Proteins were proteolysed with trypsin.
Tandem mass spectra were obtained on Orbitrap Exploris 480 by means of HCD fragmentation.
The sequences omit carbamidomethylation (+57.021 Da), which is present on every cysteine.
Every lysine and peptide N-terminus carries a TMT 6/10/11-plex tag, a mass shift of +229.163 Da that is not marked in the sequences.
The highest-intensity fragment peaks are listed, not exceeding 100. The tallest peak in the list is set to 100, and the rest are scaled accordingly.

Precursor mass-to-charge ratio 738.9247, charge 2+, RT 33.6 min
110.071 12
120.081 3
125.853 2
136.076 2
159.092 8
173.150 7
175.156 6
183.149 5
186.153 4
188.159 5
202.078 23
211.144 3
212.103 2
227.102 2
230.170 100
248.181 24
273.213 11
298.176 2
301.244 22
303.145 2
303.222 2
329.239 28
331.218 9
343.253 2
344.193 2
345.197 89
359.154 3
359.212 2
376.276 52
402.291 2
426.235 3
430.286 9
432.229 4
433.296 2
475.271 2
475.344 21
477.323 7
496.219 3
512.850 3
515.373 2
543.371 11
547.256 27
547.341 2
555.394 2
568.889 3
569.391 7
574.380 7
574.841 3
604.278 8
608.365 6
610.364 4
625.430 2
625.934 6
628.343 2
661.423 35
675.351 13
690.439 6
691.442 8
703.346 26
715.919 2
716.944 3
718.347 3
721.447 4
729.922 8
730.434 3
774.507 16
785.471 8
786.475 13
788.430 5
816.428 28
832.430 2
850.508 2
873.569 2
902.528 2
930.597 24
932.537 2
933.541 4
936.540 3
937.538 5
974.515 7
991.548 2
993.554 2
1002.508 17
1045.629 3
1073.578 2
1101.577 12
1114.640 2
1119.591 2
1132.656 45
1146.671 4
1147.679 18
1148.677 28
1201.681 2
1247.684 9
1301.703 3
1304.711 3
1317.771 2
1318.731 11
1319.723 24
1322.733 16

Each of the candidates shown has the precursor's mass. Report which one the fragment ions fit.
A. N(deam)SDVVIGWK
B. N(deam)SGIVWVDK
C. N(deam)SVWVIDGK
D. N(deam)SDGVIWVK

Answer: D, N(deam)SDGVIWVK. The number of matched b and y ions is 8 for A, 6 for B, 7 for C and 16 for D.

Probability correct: 99%
Marked peaks:
y1	376.28
y2	475.34
y3	661.42
y4	774.51
y5	873.57
y6	930.60
y7	1045.63
y8	1132.66
b1	345.20
b2	432.23
b3	547.26
b4	604.28
b5	703.35
b6	816.43
b7	1002.51
b8	1101.58
y8-H2O	1114.64
a5	675.35
a6	788.43
a7	974.52
a8	1073.58
parent-H2O(2+)	729.92
int SDGV	359.15
immonium W	159.09
intact tag	230.17